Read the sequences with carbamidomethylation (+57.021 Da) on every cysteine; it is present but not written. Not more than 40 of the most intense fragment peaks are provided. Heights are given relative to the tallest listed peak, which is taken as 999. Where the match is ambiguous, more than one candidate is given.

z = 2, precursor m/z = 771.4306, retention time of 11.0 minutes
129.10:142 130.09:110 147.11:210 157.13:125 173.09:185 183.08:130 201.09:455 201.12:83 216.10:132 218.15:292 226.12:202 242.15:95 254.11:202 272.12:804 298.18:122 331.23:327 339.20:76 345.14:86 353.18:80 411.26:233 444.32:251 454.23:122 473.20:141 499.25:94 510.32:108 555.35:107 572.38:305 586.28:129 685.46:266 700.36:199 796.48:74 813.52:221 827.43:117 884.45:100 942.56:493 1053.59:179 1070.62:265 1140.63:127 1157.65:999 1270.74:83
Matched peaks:
129.10	y1-H2O
130.09	y1-NH3
147.11	y1
173.09	a2
183.08	b2-H2O
201.09	b2
201.12	y2-NH3
216.10	SQ internal
218.15	y2
242.15	QI internal
254.11	b3-H2O
272.12	b3
331.23	y3
345.14	SQE internal
444.32	y4
454.23	b5-H2O
473.20	SQEQ internal
499.25	QEQI internal
555.35	y5-NH3
572.38	y5
685.46	y6
813.52	y7
942.56	y8
1053.59	y9-NH3
1070.62	y9
1140.63	y10-NH3
1157.65	y10
1270.74	y11
Sequences that fit:
1) EAALSQEQIQILAK (confidence 99%)
Modified residues: none
Error: +0.4 ppm
Bonds covered: 12 of 13
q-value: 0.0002
Measured neutral mass: 1540.847 Da

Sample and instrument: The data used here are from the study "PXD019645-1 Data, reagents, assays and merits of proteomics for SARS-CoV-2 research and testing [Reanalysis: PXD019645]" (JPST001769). The proteins had been digested by trypsin. Instrument: Orbitrap Fusion Lumos.